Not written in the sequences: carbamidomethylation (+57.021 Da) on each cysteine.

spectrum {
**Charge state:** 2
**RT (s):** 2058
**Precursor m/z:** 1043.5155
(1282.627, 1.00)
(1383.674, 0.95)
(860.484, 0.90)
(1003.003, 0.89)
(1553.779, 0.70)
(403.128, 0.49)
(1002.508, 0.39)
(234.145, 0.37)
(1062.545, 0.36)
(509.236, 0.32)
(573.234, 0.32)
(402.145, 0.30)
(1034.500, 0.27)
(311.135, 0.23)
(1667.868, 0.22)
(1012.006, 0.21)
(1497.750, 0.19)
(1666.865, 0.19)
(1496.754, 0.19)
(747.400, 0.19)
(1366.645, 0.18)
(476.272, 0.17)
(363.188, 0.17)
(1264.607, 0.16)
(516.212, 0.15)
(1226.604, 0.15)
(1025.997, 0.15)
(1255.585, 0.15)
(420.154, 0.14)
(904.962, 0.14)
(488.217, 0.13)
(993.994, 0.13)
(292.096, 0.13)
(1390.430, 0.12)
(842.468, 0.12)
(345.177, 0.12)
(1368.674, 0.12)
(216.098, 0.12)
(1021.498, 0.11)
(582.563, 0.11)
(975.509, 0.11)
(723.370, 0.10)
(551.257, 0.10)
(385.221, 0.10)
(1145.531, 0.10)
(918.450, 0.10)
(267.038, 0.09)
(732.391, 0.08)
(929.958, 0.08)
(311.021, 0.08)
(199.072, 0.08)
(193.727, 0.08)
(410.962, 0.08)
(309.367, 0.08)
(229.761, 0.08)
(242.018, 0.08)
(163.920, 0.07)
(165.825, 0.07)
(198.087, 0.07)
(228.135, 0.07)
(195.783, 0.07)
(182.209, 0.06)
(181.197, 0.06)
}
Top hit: QSGM(ox)LGLTGYSDLRDIESK
Est. probability: 90%
Lower-ranked matches: none close
PTMs: oxidation on M4
Elemental formula: C87H144N24O33S
Mass error: +5.6 ppm
Explained intensity: 63%
Backbone bonds with an ion: 13 of 18
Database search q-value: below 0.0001
Organism: Flavobacterium johnsoniae
Precursor neutral mass: 2085.016 Da
Order not shown by the fragments: Q1-S2, G3-M4, G9-Y10, R14-D15, S18-K19
Assigned peaks: 234.145 y2, 363.188 y3, 476.272 y4, 747.400 y6, 860.484 y7, 975.509 y8, 1062.545 y9, 1282.627 y11, 1383.674 y12, 1496.754 y13, 1553.779 y14, 1666.865 y15, 216.098 b2, 420.154 b4, 345.177 y3-H2O, 842.468 y7-H2O, 1264.607 y11-H2O, 1366.645 y12-NH3, 198.087 b2-H2O, 199.072 b2-NH3, 402.145 b4-H2O, 403.128 b4-NH3, 516.212 b5-NH3, 573.234 b6-NH3, 1034.500 precursor-H2O²⁺, 292.096 SGM(ox) internal, 385.221 DLR internal, 1497.750 y13 isotope, 1667.868 y15 isotope

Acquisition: The sample material stems from Flavobacterium johnsoniae UW101. Sample details: strain: UW101; extract: SDS-PAGE gel bands, trypsin digest. The protease used was trypsin. Tandem mass spectra were obtained on Orbitrap Fusion Lumos.